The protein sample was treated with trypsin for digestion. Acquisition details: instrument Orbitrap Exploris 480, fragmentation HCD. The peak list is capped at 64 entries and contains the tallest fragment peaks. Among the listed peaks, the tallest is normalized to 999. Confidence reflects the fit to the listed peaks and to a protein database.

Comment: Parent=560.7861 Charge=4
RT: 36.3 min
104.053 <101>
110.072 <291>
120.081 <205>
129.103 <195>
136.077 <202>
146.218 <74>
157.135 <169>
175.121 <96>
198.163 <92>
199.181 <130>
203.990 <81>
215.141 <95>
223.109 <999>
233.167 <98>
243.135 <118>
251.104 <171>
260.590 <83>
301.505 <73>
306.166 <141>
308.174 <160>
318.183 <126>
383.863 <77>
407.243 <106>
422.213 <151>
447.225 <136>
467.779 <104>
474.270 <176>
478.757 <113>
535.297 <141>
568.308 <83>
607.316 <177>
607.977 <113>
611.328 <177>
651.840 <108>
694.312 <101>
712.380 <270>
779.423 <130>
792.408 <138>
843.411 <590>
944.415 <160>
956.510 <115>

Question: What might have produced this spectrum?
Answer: SYVAHVGDDINLIMTHELGR
How sure: very strong, 99%

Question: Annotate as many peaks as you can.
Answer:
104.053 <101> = imm M
110.072 <291> = imm H
120.081 <205> = n/a
129.103 <195> = n/a
136.077 <202> = imm Y
146.218 <74> = n/a
157.135 <169> = n/a
175.121 <96> = y1
198.163 <92> = n/a
199.181 <130> = n/a
203.990 <81> = n/a
215.141 <95> = EL-28 internal
223.109 <999> = a2
233.167 <98> = n/a
243.135 <118> = EL internal
251.104 <171> = b2
260.590 <83> = n/a
301.505 <73> = n/a
306.166 <141> = y5^2+
308.174 <160> = VAH internal
318.183 <126> = n/a
383.863 <77> = n/a
407.243 <106> = VAHV internal
422.213 <151> = y7^2+
447.225 <136> = n/a
467.779 <104> = n/a
474.270 <176> = y4
478.757 <113> = y8^2+
535.297 <141> = y9^2+
568.308 <83> = n/a
607.316 <177> = y16^3+
607.977 <113> = n/a
611.328 <177> = y5
651.840 <108> = n/a
694.312 <101> = n/a
712.380 <270> = y6
779.423 <130> = n/a
792.408 <138> = y14^2+
843.411 <590> = y7
944.415 <160> = b9
956.510 <115> = y8